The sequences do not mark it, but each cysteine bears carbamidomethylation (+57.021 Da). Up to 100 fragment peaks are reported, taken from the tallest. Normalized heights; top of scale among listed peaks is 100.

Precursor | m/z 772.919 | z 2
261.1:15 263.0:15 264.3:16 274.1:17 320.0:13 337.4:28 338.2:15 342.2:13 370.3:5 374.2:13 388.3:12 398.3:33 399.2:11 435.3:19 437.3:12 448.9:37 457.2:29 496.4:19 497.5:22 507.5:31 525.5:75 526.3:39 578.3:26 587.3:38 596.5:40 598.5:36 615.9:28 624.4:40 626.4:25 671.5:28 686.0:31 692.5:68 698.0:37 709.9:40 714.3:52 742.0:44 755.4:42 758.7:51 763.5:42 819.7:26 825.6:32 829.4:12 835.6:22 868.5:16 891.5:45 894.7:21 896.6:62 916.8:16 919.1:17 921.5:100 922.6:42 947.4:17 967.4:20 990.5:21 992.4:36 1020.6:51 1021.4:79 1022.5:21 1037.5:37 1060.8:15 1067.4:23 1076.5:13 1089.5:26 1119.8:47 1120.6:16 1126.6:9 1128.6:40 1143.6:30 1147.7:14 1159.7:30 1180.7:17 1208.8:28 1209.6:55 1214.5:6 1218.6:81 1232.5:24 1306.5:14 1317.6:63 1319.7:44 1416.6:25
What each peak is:
337.4	y2
435.3	y3-NH3
497.5	a5
525.5	b5
624.4	b6
835.6	b8
921.5	y7
922.6	y7 isotope
1020.6	y8
1076.5	b10-NH3
1119.8	y9
1120.6	y9 isotope
1208.8	b11
1218.6	y10
1317.6	y11
1416.6	y12
Peptide matches:
1. KVVVVVPNEEDW[Trp->Kynurenin]K [75%]
2. anything else [25%]
Observed mass: 1543.823 Da

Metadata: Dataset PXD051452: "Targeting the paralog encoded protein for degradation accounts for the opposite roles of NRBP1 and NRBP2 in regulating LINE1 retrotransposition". Species of origin: Homo sapiens. Sample conditions: strain: MCF-7; material: cells; extract: immunoprecipitate, in-gel trypsin digest. Enzyme: trypsin. Low-resolution MS/MS; allow 0.5 m/z on fragment masses.